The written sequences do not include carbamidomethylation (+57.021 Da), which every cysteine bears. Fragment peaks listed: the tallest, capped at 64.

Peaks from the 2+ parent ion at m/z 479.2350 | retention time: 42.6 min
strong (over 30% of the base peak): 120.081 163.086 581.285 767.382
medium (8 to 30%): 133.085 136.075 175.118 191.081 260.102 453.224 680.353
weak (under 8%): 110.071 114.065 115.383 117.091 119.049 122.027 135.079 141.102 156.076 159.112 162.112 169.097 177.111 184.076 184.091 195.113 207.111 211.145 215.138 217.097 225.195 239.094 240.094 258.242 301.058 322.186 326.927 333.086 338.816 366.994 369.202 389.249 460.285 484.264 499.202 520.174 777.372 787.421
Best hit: (carb)-FSVQMFR
Reliability: near certain, 99%
Formula: C43H64N12O11S; Precursor mass error: +1.7 ppm; Matched intensity: 65%; Cleavages seen: 6 of 6; Stretches of unproven order: none
Explained peaks: 120.081 [immonium F]; 767.382 [y6]; 163.086 [a1]; 581.285 [y4]; 175.118 [y1]; 680.353 [y5]; 191.081 [b1]; 453.224 [y3]; 260.102 [b2-18]; 322.186 [y2]

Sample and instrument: The sample comes from Homo sapiens. Sample details: material: urine; clinical group: healthy; extract: protein fraction (ultrafiltration retentate, digested); fraction: fraction 3-5; method: LC-MS/MS, Q Exactive. The peptide ions were fragmented by HCD.